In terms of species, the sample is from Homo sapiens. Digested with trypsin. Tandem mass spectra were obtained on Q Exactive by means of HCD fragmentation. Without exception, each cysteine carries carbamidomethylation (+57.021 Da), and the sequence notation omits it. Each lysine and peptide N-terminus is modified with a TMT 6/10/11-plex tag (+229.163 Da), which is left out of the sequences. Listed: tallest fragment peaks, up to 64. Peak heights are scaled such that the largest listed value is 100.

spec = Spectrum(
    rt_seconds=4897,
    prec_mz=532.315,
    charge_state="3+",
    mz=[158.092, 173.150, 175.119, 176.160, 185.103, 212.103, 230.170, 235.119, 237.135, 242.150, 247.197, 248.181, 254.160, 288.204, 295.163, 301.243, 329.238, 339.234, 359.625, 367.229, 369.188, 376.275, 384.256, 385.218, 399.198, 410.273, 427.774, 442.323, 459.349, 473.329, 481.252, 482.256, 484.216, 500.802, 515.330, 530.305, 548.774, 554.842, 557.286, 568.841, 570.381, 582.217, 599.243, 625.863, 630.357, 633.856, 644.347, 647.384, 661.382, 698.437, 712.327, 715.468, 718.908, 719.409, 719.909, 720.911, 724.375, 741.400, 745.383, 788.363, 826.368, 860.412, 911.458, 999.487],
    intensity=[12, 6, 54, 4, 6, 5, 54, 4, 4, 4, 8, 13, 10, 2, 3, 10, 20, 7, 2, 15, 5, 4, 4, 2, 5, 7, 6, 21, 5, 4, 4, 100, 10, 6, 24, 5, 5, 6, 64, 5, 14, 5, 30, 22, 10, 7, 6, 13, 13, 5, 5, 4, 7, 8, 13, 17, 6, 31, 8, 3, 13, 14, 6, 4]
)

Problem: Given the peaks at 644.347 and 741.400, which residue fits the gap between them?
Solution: Gap 97.053: proline (P), residue mass 97.053.

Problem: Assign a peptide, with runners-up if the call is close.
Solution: VLQQRPNANAVR [99%]

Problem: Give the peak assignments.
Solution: [(158.09, "y1-NH3"), (175.12, "y1"), (230.17, "intact tag"), (301.24, "a1"), (329.24, "b1"), (427.77, "b5++"), (442.32, "b2"), (530.31, "y5"), (568.84, "b8++"), (570.38, "b3"), (625.86, "b9++"), (633.86, "y11++"), (644.35, "y6"), (661.38, "b10++"), (698.44, "b4"), (724.38, "y7-NH3"), (741.40, "y7")]

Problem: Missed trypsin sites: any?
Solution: None were missed.

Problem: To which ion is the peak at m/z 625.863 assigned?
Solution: For m/z 625.863, the assignment is b9++: the first 9 residues (VLQQRPNAN), charge 2+.

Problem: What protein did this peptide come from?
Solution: Histone deacetylase 4 (HDAC4, P56524), residues 1004 to 1015.